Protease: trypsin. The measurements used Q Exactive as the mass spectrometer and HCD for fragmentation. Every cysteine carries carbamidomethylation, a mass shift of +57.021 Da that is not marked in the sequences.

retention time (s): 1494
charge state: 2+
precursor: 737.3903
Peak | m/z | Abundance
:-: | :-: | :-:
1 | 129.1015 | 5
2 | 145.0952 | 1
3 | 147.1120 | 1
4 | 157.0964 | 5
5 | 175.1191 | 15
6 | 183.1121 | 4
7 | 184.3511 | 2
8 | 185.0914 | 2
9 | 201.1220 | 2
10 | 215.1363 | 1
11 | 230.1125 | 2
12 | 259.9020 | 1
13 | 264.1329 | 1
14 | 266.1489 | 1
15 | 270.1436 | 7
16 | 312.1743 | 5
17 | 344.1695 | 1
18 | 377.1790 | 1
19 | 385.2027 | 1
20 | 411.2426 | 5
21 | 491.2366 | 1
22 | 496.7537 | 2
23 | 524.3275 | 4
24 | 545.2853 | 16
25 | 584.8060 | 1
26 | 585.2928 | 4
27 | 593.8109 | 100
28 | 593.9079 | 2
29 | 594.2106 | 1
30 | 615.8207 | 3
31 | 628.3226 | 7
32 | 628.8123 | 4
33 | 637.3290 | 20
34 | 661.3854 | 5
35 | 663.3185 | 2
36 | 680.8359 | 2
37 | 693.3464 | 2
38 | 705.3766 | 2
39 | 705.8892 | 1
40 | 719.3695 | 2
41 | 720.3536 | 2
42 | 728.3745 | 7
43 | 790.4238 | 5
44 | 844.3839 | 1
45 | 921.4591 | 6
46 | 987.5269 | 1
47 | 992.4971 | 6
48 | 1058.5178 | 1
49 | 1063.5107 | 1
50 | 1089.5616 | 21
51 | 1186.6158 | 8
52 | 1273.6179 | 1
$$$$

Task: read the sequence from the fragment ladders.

The precursor at m/z 737.3903, charge 2+, has a neutral mass of 1472.766 Da.

Take water plus a proton (19.018) as the start and read the y series from the C-terminus:
y1 175.1191: +156.1013 = R
y2 312.1743: +137.0552 = H
y3 411.2426: +99.0683 = V
y4 524.3275: +113.0849 = L/I
y5 661.3854: +137.0579 = H
y6 790.4238: +129.0384 = E
y7 921.4591: +131.0353 = M
y8 992.4971: +71.0380 = A
y9 1089.5616: +97.0645 = P
y10 1186.6158: +97.0542 = P
Going from the last y ion to the whole peptide (MH+): 287.16 = maybe M + R; order not shown

Reading from the N-terminal end, the b series starts at a proton (1.007):
b2 201.1220: +200.1147 = maybe L/I + S, or T + V; order not shown
b4 385.2027: +184.0807 = maybe P + S; order not shown
b ion 1063.5107: +678.3080 = unidentified residues
From the last b ion to the whole peptide (MH+ - H2O): 392.25 = unidentified residues

Between the cleavages of b 201.1220 and y 1186.6158, by the precursor mass: 87.04 = S

From these steps alone: [200.1147]SPPAMEHLVHR. Leu and Ile weigh the same, so both are written L.

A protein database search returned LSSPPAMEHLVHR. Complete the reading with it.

The gap of 200.1147 is LS, calculated 200.116.
The peptide's calculated mass is 1472.756 Da.

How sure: 90%
Annotated peaks: 157.0964 [SP-CO internal]; 175.1191 [y1]; 183.1121 [b2-H2O]; 185.0914 [SP internal]; 201.1220 [b2]; 266.1489 [PPA internal]; 270.1436 [b3-H2O]; 312.1743 [y2]; 385.2027 [b4]; 411.2426 [y3]; 496.7537 [y8²⁺]; 524.3275 [y4]; 545.2853 [y9²⁺]; 584.8060 [y10-H2O²⁺]; 585.2928 [y10-NH3²⁺]; 593.8109 [y10²⁺]; 628.3226 [y11-H2O²⁺]; 628.8123 [y11-NH3²⁺]; 637.3290 [y11²⁺]; 661.3854 [y5]; 680.8359 [y12²⁺]; 728.3745 [p-H2O²⁺]; 790.4238 [y6]; 921.4591 [y7]; 992.4971 [y8]; 1063.5107 [b10]; 1089.5616 [y9]; 1186.6158 [y10]; 1273.6179 [y11]